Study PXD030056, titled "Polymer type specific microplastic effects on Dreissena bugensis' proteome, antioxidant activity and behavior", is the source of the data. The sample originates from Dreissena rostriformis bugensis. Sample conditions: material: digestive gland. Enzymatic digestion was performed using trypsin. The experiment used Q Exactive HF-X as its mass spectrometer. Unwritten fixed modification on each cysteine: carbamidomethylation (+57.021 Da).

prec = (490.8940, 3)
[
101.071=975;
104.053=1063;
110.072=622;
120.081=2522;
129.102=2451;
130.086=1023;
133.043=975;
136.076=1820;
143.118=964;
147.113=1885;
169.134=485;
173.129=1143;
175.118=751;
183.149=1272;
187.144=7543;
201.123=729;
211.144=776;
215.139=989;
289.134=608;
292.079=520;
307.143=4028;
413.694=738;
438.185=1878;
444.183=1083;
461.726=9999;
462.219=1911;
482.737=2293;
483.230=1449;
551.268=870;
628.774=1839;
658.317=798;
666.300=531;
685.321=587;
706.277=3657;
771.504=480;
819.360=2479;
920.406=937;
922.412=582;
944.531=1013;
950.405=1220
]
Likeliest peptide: TLGRDDFDIMCK [99%]
Molecular formula: C61H99N17O21S2
Precursor error: -2.8 ppm
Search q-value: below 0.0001
Source protein: PurE domain-containing protein (DPMN_107714, A0A9D4QK77)
Measured neutral mass: 1469.660 Da
Order not shown by the fragments: G3-D6
Fragment annotation: 104.053 immonium M; 120.081 immonium F; 129.102 y1-18; 130.086 y1-17; 133.043 immonium C(cam); 147.113 y1; 187.144 a2; 215.139 b2; 289.134 y2-18; 307.143 y2; 438.185 y3; 444.183 internal-GRDD; 551.268 y4; 628.774 y10^2; 658.317 b6; 666.300 y5; 685.321 y11^2; 920.406 b8